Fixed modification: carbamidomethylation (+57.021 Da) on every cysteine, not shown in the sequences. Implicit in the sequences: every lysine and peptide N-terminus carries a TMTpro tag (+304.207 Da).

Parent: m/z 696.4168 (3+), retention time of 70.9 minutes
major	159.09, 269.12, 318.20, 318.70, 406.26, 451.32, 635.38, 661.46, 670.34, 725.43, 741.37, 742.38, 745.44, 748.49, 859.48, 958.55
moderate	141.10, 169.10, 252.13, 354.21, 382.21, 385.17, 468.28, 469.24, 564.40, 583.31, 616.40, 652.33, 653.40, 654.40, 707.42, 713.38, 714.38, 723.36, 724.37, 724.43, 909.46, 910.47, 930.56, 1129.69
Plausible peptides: {"TPLENVPGNLSPIK": "high"}
PTMs: only the fixed ones
Theoretical neutral mass: 2086.2283 Da
Precursor error: +0.1 ppm
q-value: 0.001
Protein: Neurobeachin (Nbea, Q9EPN1)
Measured neutral mass: 2086.229 Da
Residues the ladder does not order: P2-L3, P7-L10
Labelled peaks: y1 = 451.32, y2 = 564.40, y3 = 661.46, y4 = 748.49, y8 = 1129.69, b1 = 406.26, b3 = 616.40, b4 = 745.44, b5 = 859.48, b6 = 958.55, a6 = 930.56, int PGN = 269.12, int PGNL = 382.21, int PGNLS = 469.24

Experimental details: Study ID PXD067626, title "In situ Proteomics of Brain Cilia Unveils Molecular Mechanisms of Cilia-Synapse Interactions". Organism: Mus musculus. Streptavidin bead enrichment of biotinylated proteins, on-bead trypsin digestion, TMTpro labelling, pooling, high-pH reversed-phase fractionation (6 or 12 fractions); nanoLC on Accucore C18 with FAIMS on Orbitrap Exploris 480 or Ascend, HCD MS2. Digestion was done with trypsin. Fragmentation = HCD.